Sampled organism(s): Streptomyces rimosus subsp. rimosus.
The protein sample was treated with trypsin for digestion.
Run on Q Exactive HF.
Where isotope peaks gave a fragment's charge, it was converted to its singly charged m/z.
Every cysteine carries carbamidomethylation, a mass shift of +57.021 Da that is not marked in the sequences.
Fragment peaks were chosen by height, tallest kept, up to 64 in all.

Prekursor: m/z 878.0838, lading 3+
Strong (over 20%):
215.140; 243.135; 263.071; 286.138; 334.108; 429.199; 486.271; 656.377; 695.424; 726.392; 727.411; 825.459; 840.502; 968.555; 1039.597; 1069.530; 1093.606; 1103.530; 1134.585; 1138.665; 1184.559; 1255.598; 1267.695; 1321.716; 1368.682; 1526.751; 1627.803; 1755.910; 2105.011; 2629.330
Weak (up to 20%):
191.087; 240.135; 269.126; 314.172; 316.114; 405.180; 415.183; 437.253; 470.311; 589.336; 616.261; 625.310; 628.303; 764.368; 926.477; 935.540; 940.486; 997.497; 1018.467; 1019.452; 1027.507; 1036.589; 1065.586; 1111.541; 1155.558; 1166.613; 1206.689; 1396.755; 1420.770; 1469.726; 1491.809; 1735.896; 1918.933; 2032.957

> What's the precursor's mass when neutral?
2631.230 Da, where the mass equals 3 times (m/z − 1.00728).

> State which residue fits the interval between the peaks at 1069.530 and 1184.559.
The difference is 115.029, which corresponds to aspartate (D), residue mass 115.027.

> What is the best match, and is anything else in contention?
LEADVADGSFTGTIADEDVHTALER, probability 99%

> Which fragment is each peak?
y5 589.336
y6 726.392
y7 825.459
y8 940.486
y9 1069.530
y10 1184.559
y11 1255.598
y11^2 628.303
y12 1368.682
y13 1469.726
y14 1526.751
y15 1627.803
y18 1918.933
y20 2105.011
b2 243.135
b3 314.172
b4 429.199
a2 215.140
internal-EAD 316.114
internal-EADV 415.183

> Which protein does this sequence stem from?
Argininosuccinate lyase (argH, A0ABY3ZA43), residues 72 to 96.